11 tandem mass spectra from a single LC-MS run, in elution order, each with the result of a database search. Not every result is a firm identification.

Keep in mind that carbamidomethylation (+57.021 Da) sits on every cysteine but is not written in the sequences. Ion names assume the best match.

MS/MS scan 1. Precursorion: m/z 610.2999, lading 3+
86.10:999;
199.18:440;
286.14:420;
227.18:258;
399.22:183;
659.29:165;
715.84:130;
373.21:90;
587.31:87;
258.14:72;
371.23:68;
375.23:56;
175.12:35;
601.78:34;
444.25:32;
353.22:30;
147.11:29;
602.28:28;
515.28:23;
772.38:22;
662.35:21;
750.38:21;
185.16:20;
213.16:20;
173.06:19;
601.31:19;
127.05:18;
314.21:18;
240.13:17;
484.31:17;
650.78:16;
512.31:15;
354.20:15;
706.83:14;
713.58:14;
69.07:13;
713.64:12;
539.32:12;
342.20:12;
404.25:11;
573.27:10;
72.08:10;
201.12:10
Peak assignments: 175.12 y1 +R; 375.23 y3 +SI; 587.31 y5 +PD; 750.38 y6 +Y; 573.27 y10^2+; 601.78 y11^2+ +G; 659.29 y12^2+ +D; 715.84 y13^2+ +I; 772.38 y14^2+ +I; 173.06 b2 +GD; 286.14 b3 +I; 399.22 b4 +I; 512.31 b5 +I; 650.78 y12-17^2+; 706.83 y13-18^2+; 258.14 a3; 371.23 a4; 484.31 a5; 201.12 internal SI; 342.20 internal DII; 86.10 imm(L/I)
Likeliest peptide: GDIIIDGGNSHYPDSIR, 0.99
Likely co-fragmented peptide: LLSDEFAAPEK, charge 2, m/z 610.31; its peaks: 147.11 y1; 227.18 b2; 314.21 b3; 373.21 y3; 444.25 y4; 515.28 y5; 662.35 y6

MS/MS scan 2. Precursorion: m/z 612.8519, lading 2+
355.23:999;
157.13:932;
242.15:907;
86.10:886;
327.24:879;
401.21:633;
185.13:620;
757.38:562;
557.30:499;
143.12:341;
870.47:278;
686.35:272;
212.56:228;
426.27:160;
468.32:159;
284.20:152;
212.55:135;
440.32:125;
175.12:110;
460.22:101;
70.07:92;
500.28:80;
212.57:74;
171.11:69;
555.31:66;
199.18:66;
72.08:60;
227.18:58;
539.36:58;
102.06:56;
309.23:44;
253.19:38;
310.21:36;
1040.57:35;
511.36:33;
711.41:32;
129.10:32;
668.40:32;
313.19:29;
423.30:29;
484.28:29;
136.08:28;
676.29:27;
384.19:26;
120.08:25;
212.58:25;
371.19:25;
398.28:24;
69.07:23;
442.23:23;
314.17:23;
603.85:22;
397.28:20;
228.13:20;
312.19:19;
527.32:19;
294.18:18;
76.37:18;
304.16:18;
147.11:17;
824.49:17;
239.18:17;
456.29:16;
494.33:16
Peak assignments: 175.12 y1 +R; 304.16 y2 +E; 401.21 y3 +P; 500.28 y4 +V; 557.30 y5 +G; 686.35 y6 +E; 757.38 y7 +A; 870.47 y8 +I; 1040.57 y10 +GI; 185.13 b2 +AI; 242.15 b3 +G; 355.23 b4 +I; 468.32 b5 +I; 539.36 b6 +A; 668.40 b7 +E; 824.49 b9 +GV; 384.19 y3-17; 157.13 a2; 327.24 a4; 440.32 a5; 511.36 a6; 603.85 parent-18^2+; 143.12 internal IG-28; 171.11 internal IG; 199.18 internal II-28; 227.18 internal II; 284.20 internal IGI; 314.17 internal IAE; 371.19 internal IAEG; 397.28 internal IGII; 70.07 imm(P); 72.08 imm(V); 86.10 imm(L/I); 102.06 imm(E)
Likeliest peptide: AIGIIAEGVPER, 0.99

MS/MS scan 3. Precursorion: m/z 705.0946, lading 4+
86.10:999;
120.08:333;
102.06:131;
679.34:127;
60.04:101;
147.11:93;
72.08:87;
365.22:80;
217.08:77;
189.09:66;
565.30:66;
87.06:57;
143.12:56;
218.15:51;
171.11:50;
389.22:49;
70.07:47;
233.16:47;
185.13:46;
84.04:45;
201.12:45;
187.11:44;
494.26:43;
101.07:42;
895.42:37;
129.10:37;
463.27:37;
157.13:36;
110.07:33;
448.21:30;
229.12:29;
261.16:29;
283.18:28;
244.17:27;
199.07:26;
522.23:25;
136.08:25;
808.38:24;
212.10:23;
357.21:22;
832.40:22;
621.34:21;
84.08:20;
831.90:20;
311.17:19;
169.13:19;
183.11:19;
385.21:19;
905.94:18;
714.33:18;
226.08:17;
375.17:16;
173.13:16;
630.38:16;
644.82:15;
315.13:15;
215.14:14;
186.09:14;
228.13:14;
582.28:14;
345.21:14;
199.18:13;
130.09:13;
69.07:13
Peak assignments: 147.11 y1 +K; 218.15 y2 +A; 365.22 y3 +F; 183.11 y3^2+; 494.26 y4 +E; 565.30 y5 +A; 679.34 y6 +N; 808.38 y7 +E; 895.42 y8 +S; 448.21 y8^2+; 185.13 b2 +IA; 644.82 b11^2+; 831.90 b15^2+; 129.10 y1-18; 130.09 y1-17; 201.12 y2-17; 157.13 a2; 186.09 internal NA; 189.09 internal SE-28; 199.07 internal SE-18; 217.08 internal SE; 229.12 internal EV; 233.16 internal FL-28; 261.16 internal FL; 315.13 internal ENA; 375.17 internal PGYG; 522.23 internal PGYGF; 60.04 imm(S); 70.07 imm(P); 72.08 imm(V); 84.04 imm(E-18); 84.08 imm(K-17); 86.10 imm(L/I); 87.06 imm(N); 102.06 imm(E); 110.07 imm(H); 120.08 imm(F); 136.08 imm(Y); 832.40 b15^2+ M+1
Likeliest peptide: IALEHEVDMIHPGYGFLSENAEFAK, 0.90

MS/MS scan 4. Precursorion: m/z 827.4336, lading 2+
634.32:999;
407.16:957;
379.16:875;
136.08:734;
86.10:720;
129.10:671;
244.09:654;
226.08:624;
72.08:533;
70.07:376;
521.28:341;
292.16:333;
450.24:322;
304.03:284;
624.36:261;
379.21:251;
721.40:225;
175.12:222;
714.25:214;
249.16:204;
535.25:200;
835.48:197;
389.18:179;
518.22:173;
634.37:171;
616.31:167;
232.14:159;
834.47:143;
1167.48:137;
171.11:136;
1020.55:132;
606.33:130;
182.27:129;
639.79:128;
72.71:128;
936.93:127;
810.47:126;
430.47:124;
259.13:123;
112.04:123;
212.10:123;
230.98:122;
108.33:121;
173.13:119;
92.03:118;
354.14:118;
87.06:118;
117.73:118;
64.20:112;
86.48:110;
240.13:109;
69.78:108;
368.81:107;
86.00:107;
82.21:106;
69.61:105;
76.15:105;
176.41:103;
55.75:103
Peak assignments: 175.12 y1 +R; 232.14 y2 +G; 379.21 y3 +F; 450.24 y4 +A; 521.28 y5 +A; 634.37 y6 +L; 721.40 y7 +S; 834.47 y8 +I; 1020.55 y10 +AD; 624.36 y12^2+ +KV; 244.09 b2 +(+42.01)-SN; 407.16 b3 +Y; 535.25 b4 +K; 634.32 b5 +V; 226.08 b2-18; 518.22 b4-17; 616.31 b5-18; 379.16 a3; 171.11 internal VA; 292.16 internal YK; 72.08 imm(V); 86.10 imm(L/I); 87.06 imm(N); 136.08 imm(Y)
Likeliest peptide: (+42.01)-SNYKVADISLAAFGR, 0.99

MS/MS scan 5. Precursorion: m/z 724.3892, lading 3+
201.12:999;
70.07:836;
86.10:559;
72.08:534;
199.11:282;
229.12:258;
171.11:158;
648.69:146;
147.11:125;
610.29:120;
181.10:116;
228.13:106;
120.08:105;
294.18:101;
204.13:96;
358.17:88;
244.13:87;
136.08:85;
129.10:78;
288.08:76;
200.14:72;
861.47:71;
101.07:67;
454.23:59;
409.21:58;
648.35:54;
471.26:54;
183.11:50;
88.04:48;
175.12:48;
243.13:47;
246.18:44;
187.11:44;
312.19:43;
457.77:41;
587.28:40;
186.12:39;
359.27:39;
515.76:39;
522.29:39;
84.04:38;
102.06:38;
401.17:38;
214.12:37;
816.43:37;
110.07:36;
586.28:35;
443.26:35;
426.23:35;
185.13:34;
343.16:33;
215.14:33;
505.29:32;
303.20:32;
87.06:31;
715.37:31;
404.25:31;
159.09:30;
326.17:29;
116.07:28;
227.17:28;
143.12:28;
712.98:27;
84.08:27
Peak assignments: 147.11 y1 +K; 204.13 y2 +G; 303.20 y3 +V; 404.25 y4 +T; 505.29 y5 +T; 457.77 y9^2+; 816.43 y15^2+; 648.35 y18^3+ +PTL; 229.12 b2 +DL; 326.17 b3 +P; 129.10 y1-18; 186.12 y2-18; 187.11 y2-17; 409.21 b4-18; 522.29 b5-18; 88.04 a1; 201.12 a2; 143.12 internal LG-28; 171.11 internal LG; 181.10 internal PT-18; 199.11 internal PT; 215.14 internal TL; 294.18 internal LPT-18; 312.19 internal LPT; 70.07 imm(P); 72.08 imm(V); 84.04 imm(Q-17); 84.08 imm(K-17); 86.10 imm(L/I); 101.07 imm(Q); 110.07 imm(H); 120.08 imm(F)
Likeliest peptide: DLPTLGFTHFQPAQLTTVGK, 0.90
Likely co-fragmented peptide: SGVNLDPSMWIVK, charge 2, m/z 723.38; its peaks: 244.13 b3; 246.18 y2; 358.17 b4; 359.27 y3; 471.26 b5; 586.28 b6

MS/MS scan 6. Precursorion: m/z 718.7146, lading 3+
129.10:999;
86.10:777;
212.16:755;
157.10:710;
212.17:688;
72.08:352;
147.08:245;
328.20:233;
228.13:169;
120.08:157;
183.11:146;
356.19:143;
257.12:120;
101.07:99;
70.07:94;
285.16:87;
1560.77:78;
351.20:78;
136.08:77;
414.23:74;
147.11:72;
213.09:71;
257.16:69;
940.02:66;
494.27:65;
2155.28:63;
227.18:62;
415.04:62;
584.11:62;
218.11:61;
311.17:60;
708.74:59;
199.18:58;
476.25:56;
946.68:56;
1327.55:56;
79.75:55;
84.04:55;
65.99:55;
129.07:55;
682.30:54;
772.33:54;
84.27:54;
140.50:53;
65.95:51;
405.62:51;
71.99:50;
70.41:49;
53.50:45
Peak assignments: 147.11 y1 +K; 351.20 y3 +FG; 157.10 b2 +GV; 228.13 b3 +A; 285.16 b4 +G; 356.19 b5 +A; 494.27 b7-18; 129.10 a2; 257.16 a4; 328.20 a5; 129.07 internal AG; 257.12 internal AGAG; 72.08 imm(V); 84.04 imm(E-18); 86.10 imm(L/I); 101.07 imm(Q); 120.08 imm(F); 136.08 imm(Y)
Likeliest peptide: GVAGAGVLSLYDKAQELMFGK, 0.90

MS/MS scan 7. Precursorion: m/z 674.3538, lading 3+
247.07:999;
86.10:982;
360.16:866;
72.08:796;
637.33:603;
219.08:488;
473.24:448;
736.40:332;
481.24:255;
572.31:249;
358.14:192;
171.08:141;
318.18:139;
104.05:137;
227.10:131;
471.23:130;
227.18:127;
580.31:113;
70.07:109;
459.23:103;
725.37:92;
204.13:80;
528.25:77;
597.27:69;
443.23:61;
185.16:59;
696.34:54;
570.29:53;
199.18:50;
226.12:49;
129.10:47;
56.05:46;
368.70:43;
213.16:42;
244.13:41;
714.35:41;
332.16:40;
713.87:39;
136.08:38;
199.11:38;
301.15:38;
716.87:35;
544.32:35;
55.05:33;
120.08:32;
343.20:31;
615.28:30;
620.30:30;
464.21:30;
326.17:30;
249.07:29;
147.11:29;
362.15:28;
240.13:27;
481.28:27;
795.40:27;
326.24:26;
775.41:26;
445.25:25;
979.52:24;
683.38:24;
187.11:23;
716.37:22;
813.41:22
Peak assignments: 147.11 y1 +K; 204.13 y2 +G; 318.18 y3 +N; 481.24 y4 +Y; 580.31 y5 +V; 637.33 y6 +G; 736.40 y7 +V; 368.70 y7^2+; 979.52 y10 +GSV; 725.37 y14^2+; 247.07 b2 +DM; 360.16 b3 +I; 473.24 b4 +I; 572.31 b5 +V; 129.10 y1-18; 187.11 y2-17; 301.15 y3-17; 464.21 y4-17; 620.30 y6-17; 716.37 y14-18^2+; 219.08 a2; 332.16 a3; 445.25 a4; 544.32 a5; 185.16 internal IV-28; 199.11 internal PE-28; 199.18 internal II-28; 213.16 internal IV; 226.12 internal GSV-18; 227.10 internal PE; 227.18 internal II; 244.13 internal GSV; 326.17 internal VPE; 326.24 internal IIV; 343.20 internal GSVV; 358.14 internal PEM; 471.23 internal PEMI; 528.25 internal PEMIG; 615.28 internal PEMIGS; 70.07 imm(P); 72.08 imm(V); 86.10 imm(L/I); 104.05 imm(M); 136.08 imm(Y); 716.87 y14-18^2+ M+1
Likeliest peptide: DMIIVPEMIGSVVGVYNGK, 0.99

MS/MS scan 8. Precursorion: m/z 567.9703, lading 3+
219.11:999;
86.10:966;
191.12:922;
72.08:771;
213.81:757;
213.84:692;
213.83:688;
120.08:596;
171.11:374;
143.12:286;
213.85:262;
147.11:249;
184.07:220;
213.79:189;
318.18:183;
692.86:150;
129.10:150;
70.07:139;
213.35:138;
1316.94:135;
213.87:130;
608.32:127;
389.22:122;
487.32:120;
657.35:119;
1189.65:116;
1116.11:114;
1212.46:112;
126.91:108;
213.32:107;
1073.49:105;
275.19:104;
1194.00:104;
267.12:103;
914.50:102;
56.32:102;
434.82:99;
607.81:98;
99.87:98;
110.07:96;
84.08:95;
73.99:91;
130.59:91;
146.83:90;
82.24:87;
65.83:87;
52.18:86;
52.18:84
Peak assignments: 147.11 y1 +K; 487.32 y5; 607.81 y12^2+; 657.35 y13^2+ +V; 692.86 y14^2+ +A; 219.11 b2 +AF; 318.18 b3 +V; 389.22 b4 +A; 129.10 y1-18; 191.12 a2; 143.12 internal VA-28; 171.11 internal VA; 72.08 imm(V); 84.08 imm(K-17); 86.10 imm(L/I); 110.07 imm(H); 120.08 imm(F); 608.32 y12^2+ M+1
Likeliest peptide: AFVAVGDFDGHVGLGIK, 0.90

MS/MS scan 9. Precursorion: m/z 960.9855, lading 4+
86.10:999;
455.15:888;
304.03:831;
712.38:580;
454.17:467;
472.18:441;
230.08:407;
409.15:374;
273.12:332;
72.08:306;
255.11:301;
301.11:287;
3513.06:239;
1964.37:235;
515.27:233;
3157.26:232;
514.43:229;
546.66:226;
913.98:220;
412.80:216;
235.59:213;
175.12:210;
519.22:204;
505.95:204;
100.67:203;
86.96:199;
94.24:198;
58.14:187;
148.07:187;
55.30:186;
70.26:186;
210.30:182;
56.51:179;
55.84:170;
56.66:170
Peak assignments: 175.12 y1 +R; 230.08 b3 +GDG; 301.11 b4 +A; 472.18 b6 +GN; 454.17 b6-18; 455.15 b6-17; 273.12 a4; 72.08 imm(V); 86.10 imm(L/I)
Likeliest peptide: GDGAGNPIESIHDVGAGGLSNALPELVHDSGLGAVFEIR, 0.60; or other, 0.40

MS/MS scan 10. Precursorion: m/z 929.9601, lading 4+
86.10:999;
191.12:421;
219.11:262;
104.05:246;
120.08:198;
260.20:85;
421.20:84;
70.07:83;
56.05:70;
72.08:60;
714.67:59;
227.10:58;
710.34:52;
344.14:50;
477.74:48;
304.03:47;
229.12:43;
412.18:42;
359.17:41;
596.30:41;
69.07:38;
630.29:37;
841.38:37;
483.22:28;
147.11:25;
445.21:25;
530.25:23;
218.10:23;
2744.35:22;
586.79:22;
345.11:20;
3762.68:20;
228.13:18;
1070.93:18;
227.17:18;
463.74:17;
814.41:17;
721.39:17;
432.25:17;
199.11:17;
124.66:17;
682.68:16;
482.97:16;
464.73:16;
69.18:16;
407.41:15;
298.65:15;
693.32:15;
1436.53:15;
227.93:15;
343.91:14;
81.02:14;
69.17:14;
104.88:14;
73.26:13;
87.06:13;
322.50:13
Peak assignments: 147.11 y1 +K; 260.20 y2 +I; 432.25 y4 +GD; 721.39 y12^2+; 219.11 b2 +AF; 445.21 b4 +PE; 630.29 b6 +GQ; 814.41 b8 +AL; 191.12 a2; 199.11 internal PE-28; 227.10 internal PE; 227.17 internal IL; 228.13 internal LN; 229.12 internal LD; 344.14 internal LDD; 345.11 internal DDGG; 359.17 internal LNM; 412.18 internal PEGQ; 483.22 internal PEGQA; 596.30 internal PEGQAL; 70.07 imm(P); 72.08 imm(V); 86.10 imm(L/I); 87.06 imm(N); 104.05 imm(M); 120.08 imm(F)
Likeliest peptide: AFPEGQALNMILDDGGDLTSMVHEKYPELLGDIK, 0.60; or other, 0.40

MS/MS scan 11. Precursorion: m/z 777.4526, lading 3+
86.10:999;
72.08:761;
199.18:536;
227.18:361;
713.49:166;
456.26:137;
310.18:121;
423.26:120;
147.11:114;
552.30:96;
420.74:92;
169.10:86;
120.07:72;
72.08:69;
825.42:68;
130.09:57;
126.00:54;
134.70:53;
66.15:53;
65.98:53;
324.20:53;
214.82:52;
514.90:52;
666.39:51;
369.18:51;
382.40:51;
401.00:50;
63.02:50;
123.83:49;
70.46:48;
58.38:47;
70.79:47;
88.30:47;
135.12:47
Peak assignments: 147.11 y1 +K; 310.18 y2 +Y; 423.26 y3 +L; 552.30 y4 +E; 825.42 y6 +CL; 227.18 b2 +II; 130.09 y1-17; 324.20 y5-18^2+; 199.18 a2; 169.10 internal PA; 72.08 imm(V); 86.10 imm(L/I)
Likeliest peptide: IIPAIATTTALAVGLVCLELYK, 0.90

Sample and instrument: The sample originates from Cryptococcus neoformans VNI. Conditions of this sample: strain: clinical isolate 2807 (VNI); material: cytoplasmic protein extract of yeast cells; medium: minimal medium. Cleavage enzyme: trypsin. The instrument was Q Exactive HF.